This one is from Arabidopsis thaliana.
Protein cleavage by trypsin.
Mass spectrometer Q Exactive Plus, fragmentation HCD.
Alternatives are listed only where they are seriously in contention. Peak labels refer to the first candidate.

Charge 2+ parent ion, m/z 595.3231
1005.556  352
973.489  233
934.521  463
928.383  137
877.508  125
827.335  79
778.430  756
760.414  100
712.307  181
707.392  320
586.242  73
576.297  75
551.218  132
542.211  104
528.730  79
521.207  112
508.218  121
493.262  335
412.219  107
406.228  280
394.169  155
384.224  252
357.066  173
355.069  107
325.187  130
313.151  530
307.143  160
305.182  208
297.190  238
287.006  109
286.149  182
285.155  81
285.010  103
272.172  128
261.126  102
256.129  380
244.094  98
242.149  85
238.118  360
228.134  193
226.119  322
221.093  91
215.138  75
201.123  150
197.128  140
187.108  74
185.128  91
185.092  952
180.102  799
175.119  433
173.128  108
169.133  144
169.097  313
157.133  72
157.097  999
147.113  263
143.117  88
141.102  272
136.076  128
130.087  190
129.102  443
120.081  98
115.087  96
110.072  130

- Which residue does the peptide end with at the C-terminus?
  Lysine [K].

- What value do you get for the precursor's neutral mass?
  A neutral mass of 1188.632 Da follows from (m/z − 1.00728) × 2.

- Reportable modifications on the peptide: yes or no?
  The answer is no.

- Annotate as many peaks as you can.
  - y1-18, 129.102
- y1-17, 130.087
- PA-28 internal, 141.102
- y1, 147.113
- a2, 157.097
- AI-28 internal, 157.133
- PA internal, 169.097
- b2, 185.092
- AI internal, 185.128
- IT-18 internal, 197.128
- IT internal, 215.138
- PAG internal, 226.119
- a3, 228.134
- b3-18, 238.118
- b3, 256.129
- a4, 285.155
- y3, 305.182
- b4, 313.151
- PAGV internal, 325.187
- a5, 384.224
- y4, 406.228
- b5, 412.219
- y5, 493.262
- y6-18, 576.297
- y7, 707.392
- y8-18, 760.414
- y8, 778.430
- y10, 934.521
- y11, 1005.556

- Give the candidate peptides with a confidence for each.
  SPAGVAITSTGTK
How sure: 99%
Next best: nothing close

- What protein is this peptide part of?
  Mitochondrial outer membrane protein porin 1 (VDAC1, Q9SRH5), residues 35 to 47 (shared; other genes: 1).

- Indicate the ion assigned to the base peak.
  Assignment for m/z 157.097: a2, i.e. the first 2 residues (SP), charge 1+, minus CO.